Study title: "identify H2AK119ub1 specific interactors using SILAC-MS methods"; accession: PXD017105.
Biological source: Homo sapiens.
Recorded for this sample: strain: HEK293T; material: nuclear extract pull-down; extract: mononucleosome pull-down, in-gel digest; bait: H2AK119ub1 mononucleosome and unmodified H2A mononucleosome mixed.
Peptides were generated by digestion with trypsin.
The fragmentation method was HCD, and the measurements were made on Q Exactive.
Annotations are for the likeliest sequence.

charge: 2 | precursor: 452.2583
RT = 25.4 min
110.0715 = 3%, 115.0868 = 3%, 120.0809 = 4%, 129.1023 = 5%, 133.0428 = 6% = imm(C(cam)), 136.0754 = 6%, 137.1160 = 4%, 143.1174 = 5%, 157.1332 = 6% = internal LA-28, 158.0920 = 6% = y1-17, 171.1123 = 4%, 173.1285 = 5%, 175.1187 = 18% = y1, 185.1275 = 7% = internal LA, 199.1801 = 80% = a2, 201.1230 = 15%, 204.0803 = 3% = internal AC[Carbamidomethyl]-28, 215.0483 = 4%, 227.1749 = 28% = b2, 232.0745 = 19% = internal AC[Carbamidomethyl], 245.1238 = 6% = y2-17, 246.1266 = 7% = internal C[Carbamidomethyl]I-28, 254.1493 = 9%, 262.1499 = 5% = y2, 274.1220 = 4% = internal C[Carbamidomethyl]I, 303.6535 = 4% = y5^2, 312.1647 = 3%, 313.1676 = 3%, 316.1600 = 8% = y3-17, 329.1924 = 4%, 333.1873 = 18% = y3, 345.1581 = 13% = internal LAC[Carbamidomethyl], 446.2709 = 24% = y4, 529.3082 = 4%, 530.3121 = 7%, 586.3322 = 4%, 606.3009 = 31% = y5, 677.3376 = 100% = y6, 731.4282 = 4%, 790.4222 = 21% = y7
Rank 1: LLAC[Carbamidomethyl]IASR, very strong, 99%
Modified residues: carbamidomethylation on C4; Elemental formula: C38H70N12O11S; Calculated monoisotopic mass: 902.5008 Da; Explained intensity: 81%; Backbone bonds with an ion: 7 of 7; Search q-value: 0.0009; Protein: Small ribosomal subunit protein eS8 (RPS8, P62241); Protein positions: 171-178; Measured neutral mass: 902.502 Da; Order taken from the database: none